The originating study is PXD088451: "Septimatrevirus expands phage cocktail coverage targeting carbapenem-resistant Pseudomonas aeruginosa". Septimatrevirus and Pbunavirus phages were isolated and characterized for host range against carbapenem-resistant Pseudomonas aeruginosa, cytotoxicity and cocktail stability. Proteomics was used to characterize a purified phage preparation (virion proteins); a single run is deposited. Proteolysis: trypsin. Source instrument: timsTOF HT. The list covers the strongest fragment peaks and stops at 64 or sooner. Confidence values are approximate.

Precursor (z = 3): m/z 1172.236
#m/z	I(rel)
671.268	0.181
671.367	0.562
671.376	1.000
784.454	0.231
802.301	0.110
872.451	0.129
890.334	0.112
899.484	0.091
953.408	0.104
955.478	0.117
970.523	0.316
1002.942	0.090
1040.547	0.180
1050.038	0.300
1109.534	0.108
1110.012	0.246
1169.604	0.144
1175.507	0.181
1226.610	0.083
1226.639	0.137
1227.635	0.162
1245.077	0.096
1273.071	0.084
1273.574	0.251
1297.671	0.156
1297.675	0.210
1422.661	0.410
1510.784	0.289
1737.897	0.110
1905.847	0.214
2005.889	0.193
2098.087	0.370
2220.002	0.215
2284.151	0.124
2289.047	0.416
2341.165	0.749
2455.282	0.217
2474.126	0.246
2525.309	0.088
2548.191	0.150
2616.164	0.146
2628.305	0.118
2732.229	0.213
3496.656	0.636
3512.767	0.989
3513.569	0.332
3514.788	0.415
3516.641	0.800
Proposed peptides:
* SADPQD[Carbamidomethyl]MSTALGWSTSNVVNVAGQAADLPDAAVAK (prob. 0.25)
* SAD[Carbamidomethyl]PQDMSTALGWSTSNVVNVAGQAADLPDAAVAK (prob. 0.25)
* [Carbamidomethyl]-SADPQDMSTALGWSTSNVVNVAGQAADLPDAAVAK (prob. 0.05)
* anything else (prob. 0.45)
The doubt is over which residue is modified.
Precursor neutral mass: 3513.686 Da
Annotated peaks for the leading candidate: 671.376 -> y7; 784.454 -> y8; 899.484 -> y9; 970.523 -> y10; 1169.604 -> y12; 1226.639 -> y13; 1297.675 -> y14; 1510.784 -> y16; 2098.087 -> y22; 2284.151 -> y23; 2341.165 -> y24; 1227.635 -> y25 2+; 2525.309 -> y26; 671.268 -> b6; 802.301 -> b7; 1905.847 -> b18; 2289.047 -> b22; 2474.126 -> b24; 2616.164 -> b26; 1040.547 -> y22-H2O 2+